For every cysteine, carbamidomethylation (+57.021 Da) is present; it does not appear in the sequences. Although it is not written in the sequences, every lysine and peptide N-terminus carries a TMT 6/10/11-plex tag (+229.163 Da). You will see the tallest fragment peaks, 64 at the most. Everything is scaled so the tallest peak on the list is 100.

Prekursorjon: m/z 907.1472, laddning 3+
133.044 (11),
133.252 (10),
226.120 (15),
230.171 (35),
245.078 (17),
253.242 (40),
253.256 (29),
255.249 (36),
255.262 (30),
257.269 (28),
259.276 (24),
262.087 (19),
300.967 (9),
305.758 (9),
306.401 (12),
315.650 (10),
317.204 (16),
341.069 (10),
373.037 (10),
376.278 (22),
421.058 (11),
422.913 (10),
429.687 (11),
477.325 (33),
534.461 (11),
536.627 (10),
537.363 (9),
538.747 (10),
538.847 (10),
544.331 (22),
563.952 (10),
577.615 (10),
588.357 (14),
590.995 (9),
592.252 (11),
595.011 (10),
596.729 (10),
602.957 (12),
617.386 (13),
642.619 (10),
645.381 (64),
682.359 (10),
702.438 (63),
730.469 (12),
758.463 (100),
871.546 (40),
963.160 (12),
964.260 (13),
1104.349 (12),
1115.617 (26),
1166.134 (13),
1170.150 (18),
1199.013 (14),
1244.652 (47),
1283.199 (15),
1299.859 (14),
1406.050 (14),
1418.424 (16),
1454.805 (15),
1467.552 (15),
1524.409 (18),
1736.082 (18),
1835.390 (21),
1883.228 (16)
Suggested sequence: SLNTILEDELLCEEEPQTK (good, 90%)
Formula: C111[13C]8H197N25[15N]2O42S
Backbone bonds with an ion: 10 of 18
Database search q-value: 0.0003
Species: Mytilus galloprovincialis
Stretches of unproven order: L2-N3, E7-D8, L10-E15, P16-Q17
Fragment ions: 133.044 [imm C(cam)], 230.171 [whole tag], 317.204 [b1], 376.278 [y1], 477.325 [y2], 544.331 [b3], 588.357 [y3-NH3], 617.386 [a4], 645.381 [b4], 702.438 [y4], 730.469 [a5], 758.463 [b5], 871.546 [b6], 1115.617 [b8], 1244.652 [b9]

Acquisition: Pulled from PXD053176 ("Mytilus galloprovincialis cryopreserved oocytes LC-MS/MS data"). The sample originates from Mytilus galloprovincialis. Recorded for this sample: material: oocytes; multiplexed conditions: seawater control, DMSO 1.5 M, ethylene glycol 1.5 M, each cryoprotectant with flash freezing or monitored slow freezing; fraction: 3. The peptides result from digestion with trypsin. Spectra from LTQ Orbitrap Elite.